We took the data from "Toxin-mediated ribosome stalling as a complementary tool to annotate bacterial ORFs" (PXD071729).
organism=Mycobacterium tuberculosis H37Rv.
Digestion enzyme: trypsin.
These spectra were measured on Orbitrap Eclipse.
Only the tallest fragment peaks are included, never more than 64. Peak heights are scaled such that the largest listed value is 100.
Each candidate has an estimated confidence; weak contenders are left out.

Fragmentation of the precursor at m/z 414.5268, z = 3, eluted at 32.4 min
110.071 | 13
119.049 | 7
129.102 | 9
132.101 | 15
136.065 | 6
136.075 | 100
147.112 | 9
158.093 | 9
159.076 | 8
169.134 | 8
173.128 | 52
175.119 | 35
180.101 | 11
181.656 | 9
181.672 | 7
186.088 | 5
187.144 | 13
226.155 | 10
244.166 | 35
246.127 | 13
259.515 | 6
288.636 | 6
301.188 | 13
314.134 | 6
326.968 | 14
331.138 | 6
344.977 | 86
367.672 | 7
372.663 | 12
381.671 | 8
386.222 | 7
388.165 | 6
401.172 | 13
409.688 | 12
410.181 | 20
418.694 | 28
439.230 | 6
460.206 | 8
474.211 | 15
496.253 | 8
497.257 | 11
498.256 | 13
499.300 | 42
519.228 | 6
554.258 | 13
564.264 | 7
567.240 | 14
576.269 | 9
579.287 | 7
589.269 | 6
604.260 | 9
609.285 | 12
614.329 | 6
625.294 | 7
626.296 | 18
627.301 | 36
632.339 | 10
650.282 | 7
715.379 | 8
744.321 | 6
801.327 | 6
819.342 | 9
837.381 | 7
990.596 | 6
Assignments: 132.101 [y1 +L], 410.181 [b4], 604.260 [b6 +GH], 331.138 [b7++ +G], 381.671 [b8++ +T], 819.342 [b9 +G], 474.211 [b10++ +Q], 564.264 [y5-NH3], 744.321 [b8-H2O], 372.663 [b8-H2O++], 801.327 [b9-H2O], 401.172 [b9-H2O++], 576.269 [a6], 460.206 [int(QHGH)], 110.071 [imm H], 136.075 [imm Y]
Best hit: SGQHGHGTGQYL
Confidence in the match: confident
Modifications: none
Chemical formula: C52H76N18O18
Theoretical neutral mass: 1240.5585 Da
Error: +0.1 ppm
Matched intensity: 27%
Protein: Bacterial proteasome activator (bpa, P9WKX3)
Protein positions: 163-174
Protein's organism: Mycobacterium tuberculosis
Measured neutral mass: 1240.559 Da
Order not shown by the fragments: S1-H4, G5-H6